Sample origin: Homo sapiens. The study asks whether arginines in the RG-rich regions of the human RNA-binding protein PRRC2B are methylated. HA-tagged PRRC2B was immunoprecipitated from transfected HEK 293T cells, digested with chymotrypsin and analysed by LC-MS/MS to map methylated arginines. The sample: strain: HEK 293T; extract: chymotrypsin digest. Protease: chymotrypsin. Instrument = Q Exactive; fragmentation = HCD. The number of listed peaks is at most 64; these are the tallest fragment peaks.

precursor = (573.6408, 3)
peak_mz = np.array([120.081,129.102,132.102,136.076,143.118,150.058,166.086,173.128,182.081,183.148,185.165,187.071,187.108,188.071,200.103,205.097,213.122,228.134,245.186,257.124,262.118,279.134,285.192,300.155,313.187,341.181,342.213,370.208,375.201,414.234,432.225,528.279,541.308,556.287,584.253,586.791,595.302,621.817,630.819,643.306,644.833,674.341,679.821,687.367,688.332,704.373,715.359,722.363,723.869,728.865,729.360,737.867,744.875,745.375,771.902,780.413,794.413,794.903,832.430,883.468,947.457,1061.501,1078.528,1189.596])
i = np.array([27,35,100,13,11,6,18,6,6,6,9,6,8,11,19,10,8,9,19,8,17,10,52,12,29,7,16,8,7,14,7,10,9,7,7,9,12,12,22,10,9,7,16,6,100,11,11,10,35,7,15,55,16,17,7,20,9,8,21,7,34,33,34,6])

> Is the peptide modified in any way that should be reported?
No, nothing to report.

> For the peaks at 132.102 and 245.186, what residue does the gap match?
It works out to 113.084, which fits leucine or isoleucine (L/I) (residue mass 113.084).

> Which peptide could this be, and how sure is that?
VGLRDYQDNKADVIL, probability 99%

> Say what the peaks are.
132.102 -> y(1)+, 245.186 -> y(2)+, 541.308 -> b(5)+, 704.373 -> b(6)+, 832.430 -> b(7)+, 947.457 -> b(8)+, 1061.501 -> b(9)+, 1189.596 -> b(10)+, 595.302 -> b(10)++, 630.819 -> b(11)++, 688.332 -> b(12)++, 737.867 -> b(13)++, 794.413 -> b(14)++, 586.791 -> b(10)-NH3++, 621.817 -> b(11)-H2O++, 679.821 -> b(12)-NH3++, 728.865 -> b(13)-H2O++, 729.360 -> b(13)-NH3++, 129.102 -> a(2)+, 187.071 -> int AD, 414.234 -> int KADV, 136.076 -> immonium Y

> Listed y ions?
y1 and y2.